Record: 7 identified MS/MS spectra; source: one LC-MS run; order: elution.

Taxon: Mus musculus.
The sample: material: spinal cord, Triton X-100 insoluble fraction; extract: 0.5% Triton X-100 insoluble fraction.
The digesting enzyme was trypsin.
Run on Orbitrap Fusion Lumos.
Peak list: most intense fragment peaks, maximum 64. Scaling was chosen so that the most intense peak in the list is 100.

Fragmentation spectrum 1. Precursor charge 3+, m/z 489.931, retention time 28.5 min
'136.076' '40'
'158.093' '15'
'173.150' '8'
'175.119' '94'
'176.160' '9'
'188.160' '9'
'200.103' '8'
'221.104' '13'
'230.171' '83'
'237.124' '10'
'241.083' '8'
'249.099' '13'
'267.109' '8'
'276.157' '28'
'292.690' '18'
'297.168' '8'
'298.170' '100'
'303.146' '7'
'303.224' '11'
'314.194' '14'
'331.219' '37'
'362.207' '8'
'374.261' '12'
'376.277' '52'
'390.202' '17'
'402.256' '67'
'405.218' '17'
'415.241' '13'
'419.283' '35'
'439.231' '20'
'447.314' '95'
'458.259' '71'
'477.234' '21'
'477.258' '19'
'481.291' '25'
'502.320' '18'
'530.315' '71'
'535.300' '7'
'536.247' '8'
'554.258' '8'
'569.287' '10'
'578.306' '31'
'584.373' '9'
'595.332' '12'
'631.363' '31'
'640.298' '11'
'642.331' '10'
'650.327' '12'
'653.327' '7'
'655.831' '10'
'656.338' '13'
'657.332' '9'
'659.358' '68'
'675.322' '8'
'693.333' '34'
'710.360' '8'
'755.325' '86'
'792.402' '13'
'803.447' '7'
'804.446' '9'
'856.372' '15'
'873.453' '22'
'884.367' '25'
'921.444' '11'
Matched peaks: 175.119 = y1; 595.332 = y4; 298.170 = y4^2; 710.360 = y5; 405.218 = y6^2; 569.287 = y9^2; 331.219 = b1; 402.256 = b2; 530.315 = b3; 659.358 = b4; 873.453 = b6; 158.093 = y1-17; 314.194 = y2-17; 477.258 = y3-17; 578.306 = y4-17; 693.333 = y5-17; 792.402 = y6-17; 921.444 = y7-17; 642.331 = b4-17; 303.224 = a1; 374.261 = a2; 502.320 = a3; 631.363 = a4; 200.103 = int AQ; 536.247 = int DTYR; 136.076 = imm(Y); 230.171 = intact tag
Interpretation: [TMT6plex]-TAQEVDTYRR
Certainty: 99%
Chemical formula: C59[13C]4H103N18[15N]O21
Explained intensity: 54%
Backbone bonds with an ion: 7 of 9
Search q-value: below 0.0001
Likely also present: [TMT6plex]-C[Carbamidomethyl]SYDEHAK[TMT6plex]/3 at m/z 489.92, with 376.277 = y1; 447.314 = y2; 477.234 = b2; 584.373 = y3; 640.298 = b3; 755.325 = b4; 884.367 = b5

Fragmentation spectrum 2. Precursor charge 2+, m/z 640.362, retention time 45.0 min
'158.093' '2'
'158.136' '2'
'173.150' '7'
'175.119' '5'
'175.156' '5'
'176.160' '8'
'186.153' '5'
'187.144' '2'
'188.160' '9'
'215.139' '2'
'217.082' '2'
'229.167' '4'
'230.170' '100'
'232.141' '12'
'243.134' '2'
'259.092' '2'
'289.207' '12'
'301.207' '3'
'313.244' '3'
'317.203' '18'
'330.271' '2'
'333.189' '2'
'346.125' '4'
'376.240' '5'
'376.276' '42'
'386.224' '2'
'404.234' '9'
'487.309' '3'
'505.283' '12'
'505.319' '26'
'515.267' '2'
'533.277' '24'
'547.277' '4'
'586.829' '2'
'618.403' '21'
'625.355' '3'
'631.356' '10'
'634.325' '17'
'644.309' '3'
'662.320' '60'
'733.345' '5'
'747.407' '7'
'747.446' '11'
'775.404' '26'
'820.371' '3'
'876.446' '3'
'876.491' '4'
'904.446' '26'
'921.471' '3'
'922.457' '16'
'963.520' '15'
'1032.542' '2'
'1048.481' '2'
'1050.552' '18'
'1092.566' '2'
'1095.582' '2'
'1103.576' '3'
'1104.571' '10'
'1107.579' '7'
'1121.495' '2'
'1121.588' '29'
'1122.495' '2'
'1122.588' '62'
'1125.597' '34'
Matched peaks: 376.276 = y1; 505.319 = y2; 618.403 = y3; 747.446 = y4; 876.491 = y5; 963.520 = y6; 317.203 = b1; 404.234 = b2; 533.277 = b3; 662.320 = b4; 775.404 = b5; 904.446 = b6; 487.309 = y2-18; 386.224 = b2-18; 515.267 = b3-18; 644.309 = b4-18; 289.207 = a1; 376.240 = a2; 505.283 = a3; 634.325 = a4; 747.407 = a5; 876.446 = a6; 631.356 = precursor-18^2; 215.139 = int EI-28; 217.082 = int SE; 243.134 = int EI; 259.092 = int EE; 346.125 = int SEE; 230.170 = intact tag
Interpretation: [TMT6plex]-SSEEIEK[TMT6plex]
Certainty: 98%
Chemical formula: C49[13C]8H96N10[15N]2O20
Explained intensity: 63%
Backbone bonds with an ion: 6 of 6
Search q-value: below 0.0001

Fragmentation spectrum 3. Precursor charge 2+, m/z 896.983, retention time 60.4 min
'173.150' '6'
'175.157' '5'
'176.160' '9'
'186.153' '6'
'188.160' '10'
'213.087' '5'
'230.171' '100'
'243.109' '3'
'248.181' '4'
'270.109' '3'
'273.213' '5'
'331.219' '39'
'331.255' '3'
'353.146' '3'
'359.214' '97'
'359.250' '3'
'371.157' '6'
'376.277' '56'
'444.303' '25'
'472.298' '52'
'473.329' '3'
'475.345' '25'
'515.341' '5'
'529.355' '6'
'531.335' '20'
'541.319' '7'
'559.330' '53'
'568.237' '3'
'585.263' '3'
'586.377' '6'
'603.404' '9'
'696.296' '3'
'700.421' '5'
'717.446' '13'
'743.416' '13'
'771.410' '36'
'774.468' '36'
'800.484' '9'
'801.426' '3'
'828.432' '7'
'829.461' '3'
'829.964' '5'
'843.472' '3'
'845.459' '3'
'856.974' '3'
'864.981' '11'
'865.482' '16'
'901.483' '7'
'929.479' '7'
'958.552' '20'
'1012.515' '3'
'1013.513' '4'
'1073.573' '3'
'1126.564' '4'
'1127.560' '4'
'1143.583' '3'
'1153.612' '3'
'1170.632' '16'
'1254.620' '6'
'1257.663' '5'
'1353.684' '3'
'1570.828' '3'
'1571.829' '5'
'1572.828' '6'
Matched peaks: 376.277 = y1; 475.345 = y2; 603.404 = y3; 717.446 = y4; 359.214 = b1; 472.298 = b2; 559.330 = b3; 771.410 = b5; 828.432 = b6; 929.479 = b7; 359.250 = y1-17; 586.377 = y3-17; 700.421 = y4-17; 800.484 = y5-64; 958.552 = y7-64; 1073.573 = y8-64; 1170.632 = y9-64; 1257.663 = y10-64; 541.319 = b3-18; 1012.515 = b8-64; 1126.564 = b9-64; 1254.620 = b10-64; 1353.684 = b11-64; 331.219 = a1; 444.303 = a2; 531.335 = a3; 743.416 = a5; 901.483 = a7; 864.981 = precursor-64^2; 213.087 = int PD; 243.109 = int NQ; 270.109 = int PDG; 371.157 = int PDGT; 230.171 = intact tag; 865.482 = precursor-64^2 13C; 1127.560 = b9-64 13C
Interpretation: [TMT6plex]-ELSPDGTM[Oxidation]NQVK[TMT6plex]
Certainty: 99%
Chemical formula: C70[13C]8H131N17[15N]2O26S
Explained intensity: 82%
Backbone bonds with an ion: 10 of 11
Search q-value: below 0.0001
Protein: Apolipoprotein D (Apod, P51910)
Protein positions: 80-91
Species: Mus musculus

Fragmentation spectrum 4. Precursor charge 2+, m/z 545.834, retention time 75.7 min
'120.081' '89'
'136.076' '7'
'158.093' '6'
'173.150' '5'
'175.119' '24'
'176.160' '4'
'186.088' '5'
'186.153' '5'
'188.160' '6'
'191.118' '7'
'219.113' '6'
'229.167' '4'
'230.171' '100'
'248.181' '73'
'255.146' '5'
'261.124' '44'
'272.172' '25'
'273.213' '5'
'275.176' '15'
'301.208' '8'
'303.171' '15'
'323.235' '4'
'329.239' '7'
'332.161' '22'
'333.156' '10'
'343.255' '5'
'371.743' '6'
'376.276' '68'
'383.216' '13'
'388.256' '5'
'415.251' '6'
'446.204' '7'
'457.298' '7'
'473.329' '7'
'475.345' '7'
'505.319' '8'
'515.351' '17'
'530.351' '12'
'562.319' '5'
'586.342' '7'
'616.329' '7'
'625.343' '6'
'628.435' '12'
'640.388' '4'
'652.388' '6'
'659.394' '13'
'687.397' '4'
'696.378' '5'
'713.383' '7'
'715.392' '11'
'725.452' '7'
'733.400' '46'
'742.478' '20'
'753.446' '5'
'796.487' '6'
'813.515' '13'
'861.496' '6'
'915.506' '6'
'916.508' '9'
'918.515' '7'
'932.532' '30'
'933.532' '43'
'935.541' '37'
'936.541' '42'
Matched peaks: 376.276 = y1; 261.124 = b2; 332.161 = b3; 446.204 = b4; 715.392 = b6; 515.351 = y2-17; 628.435 = y3-17; 742.478 = y4-17; 371.743 = y4-17^2; 813.515 = y5-17; 687.397 = a6; 333.156 = int FAN; 120.081 = imm(F); 230.171 = intact tag
Interpretation: [Acetyl]-AFANLRK[TMT6plex]
Certainty: 95%
Chemical formula: C47[13C]4H84N13[15N]O12
Explained intensity: 41%
Backbone bonds with an ion: 4 of 6
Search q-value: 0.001

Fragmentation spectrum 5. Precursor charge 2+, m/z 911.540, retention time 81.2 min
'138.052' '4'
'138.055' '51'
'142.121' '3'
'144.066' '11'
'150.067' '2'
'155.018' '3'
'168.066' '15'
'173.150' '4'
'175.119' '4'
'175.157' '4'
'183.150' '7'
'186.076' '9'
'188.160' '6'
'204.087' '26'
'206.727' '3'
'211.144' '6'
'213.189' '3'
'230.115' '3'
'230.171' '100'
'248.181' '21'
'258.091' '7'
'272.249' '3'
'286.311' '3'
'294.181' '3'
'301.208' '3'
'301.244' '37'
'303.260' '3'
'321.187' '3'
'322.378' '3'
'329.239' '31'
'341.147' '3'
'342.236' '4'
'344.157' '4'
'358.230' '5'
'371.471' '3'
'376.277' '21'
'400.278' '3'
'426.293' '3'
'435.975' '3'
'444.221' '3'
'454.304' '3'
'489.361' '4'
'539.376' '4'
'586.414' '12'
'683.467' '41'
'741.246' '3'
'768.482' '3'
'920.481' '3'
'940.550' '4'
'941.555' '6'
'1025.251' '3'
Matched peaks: 376.277 = y1; 489.361 = y2; 586.414 = y3; 683.467 = y4; 940.550 = y6; 329.239 = b1; 426.293 = b2; 539.376 = b3; 768.482 = b5; 301.244 = a1; 344.157 = int TQN; 230.171 = intact tag
Interpretation: [TMT6plex]-VPITQNPC[Carbamidomethyl]PPLK[TMT6plex]
Certainty: 99%
Chemical formula: C77[13C]8H142N18[15N]2O21S
Explained intensity: 51%
Backbone bonds with an ion: 9 of 11
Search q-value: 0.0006

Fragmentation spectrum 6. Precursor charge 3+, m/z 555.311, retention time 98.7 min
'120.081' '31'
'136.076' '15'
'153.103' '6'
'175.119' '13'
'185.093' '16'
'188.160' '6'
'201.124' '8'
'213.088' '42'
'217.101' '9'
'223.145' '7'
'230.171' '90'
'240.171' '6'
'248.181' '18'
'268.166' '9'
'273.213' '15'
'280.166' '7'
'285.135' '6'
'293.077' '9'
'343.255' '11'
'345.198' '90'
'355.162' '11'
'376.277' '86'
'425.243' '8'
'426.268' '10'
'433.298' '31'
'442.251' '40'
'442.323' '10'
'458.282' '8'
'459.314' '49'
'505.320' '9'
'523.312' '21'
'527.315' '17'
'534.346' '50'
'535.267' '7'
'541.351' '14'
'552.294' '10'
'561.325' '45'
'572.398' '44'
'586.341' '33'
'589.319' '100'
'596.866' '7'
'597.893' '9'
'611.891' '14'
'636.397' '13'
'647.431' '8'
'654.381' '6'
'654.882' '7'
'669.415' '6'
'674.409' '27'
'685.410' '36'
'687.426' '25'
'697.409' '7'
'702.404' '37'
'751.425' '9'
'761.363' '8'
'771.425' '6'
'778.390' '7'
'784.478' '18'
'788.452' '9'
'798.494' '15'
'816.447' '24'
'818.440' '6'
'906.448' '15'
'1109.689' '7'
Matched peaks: 376.277 = y1; 523.312 = y2; 636.397 = y3; 751.425 = y4; 345.198 = b1; 442.251 = b2; 589.319 = b3; 702.404 = b4; 816.447 = b5; 459.314 = y2-64; 572.398 = y3-64; 687.426 = y4-64; 784.478 = y5-64; 561.325 = a3; 674.409 = a4; 788.452 = a5; 120.081 = imm(F); 230.171 = intact tag
Interpretation: [TMT6plex]-DPFLNPDLM[Oxidation]K[TMT6plex]
Certainty: 99%
Chemical formula: C70[13C]8H124N14[15N]2O21S
Explained intensity: 56%
Backbone bonds with an ion: 9 of 9
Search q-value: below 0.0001
Protein: Guanine nucleotide-binding protein G(I)/G(S)/G(O) subunit gamma-13 (Gng13, Q9JMF3)
Protein positions: 45-54
Species: Mus musculus

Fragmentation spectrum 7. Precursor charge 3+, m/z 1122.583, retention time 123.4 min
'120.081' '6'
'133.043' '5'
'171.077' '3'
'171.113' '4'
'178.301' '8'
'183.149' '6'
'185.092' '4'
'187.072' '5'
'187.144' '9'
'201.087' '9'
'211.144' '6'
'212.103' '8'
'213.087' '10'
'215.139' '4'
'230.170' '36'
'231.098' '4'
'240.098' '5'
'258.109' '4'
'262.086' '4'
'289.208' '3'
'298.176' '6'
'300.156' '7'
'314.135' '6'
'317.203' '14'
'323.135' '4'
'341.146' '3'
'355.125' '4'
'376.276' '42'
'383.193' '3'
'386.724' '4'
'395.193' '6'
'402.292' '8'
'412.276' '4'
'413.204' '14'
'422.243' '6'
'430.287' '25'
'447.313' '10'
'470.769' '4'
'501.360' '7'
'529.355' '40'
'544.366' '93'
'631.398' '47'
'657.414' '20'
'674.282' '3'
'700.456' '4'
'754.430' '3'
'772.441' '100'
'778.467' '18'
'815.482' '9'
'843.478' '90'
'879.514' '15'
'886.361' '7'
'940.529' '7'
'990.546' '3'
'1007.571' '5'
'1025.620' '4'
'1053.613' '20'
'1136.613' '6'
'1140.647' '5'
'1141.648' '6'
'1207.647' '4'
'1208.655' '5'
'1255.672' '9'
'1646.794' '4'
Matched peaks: 376.276 = y1; 447.313 = y2; 544.366 = y3; 631.398 = y4; 778.467 = y5; 879.514 = y6; 1007.571 = y7; 1136.613 = y8; 1207.647 = y9; 317.203 = b1; 430.287 = b2; 529.355 = b3; 657.414 = b4; 772.441 = b5; 843.478 = b6; 940.529 = b7; 1053.613 = b8; 1140.647 = b9; 1255.672 = b10; 990.546 = y7-17; 412.276 = b2-18; 754.430 = b5-18; 289.208 = a1; 402.292 = a2; 501.360 = a3; 815.482 = a6; 1025.620 = a8; 171.113 = int GL; 183.149 = int PL-28; 185.092 = int SP; 187.072 = int DA; 187.144 = int TI-28; 201.087 = int AE; 211.144 = int PL; 213.087 = int TE-18; 215.139 = int TI; 231.098 = int TE; 240.098 = int EQ-18; 258.109 = int EQ; 262.086 = int C[Carbamidomethyl]T; 298.176 = int PLS; 300.156 = int IEG; 413.204 = int PLSD; 674.282 = int PLSDC[Carbamidomethyl]T; 120.081 = imm(F); 133.043 = imm(C(cam)); 230.170 = intact tag; 1141.648 = b9 13C; 1208.655 = y9 13C
Interpretation: [TMT6plex]-SLVQDAPLSDC[Carbamidomethyl]TETIEGLAEQTFSPAK[TMT6plex]
Certainty: 99%
Chemical formula: C140[13C]8H239N33[15N]2O51S
Explained intensity: 91%
Backbone bonds with an ion: 19 of 26
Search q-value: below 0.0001
Protein: Alpha-adducin (Add1, E9Q1K3)
Protein positions: 532-558
Species: Mus musculus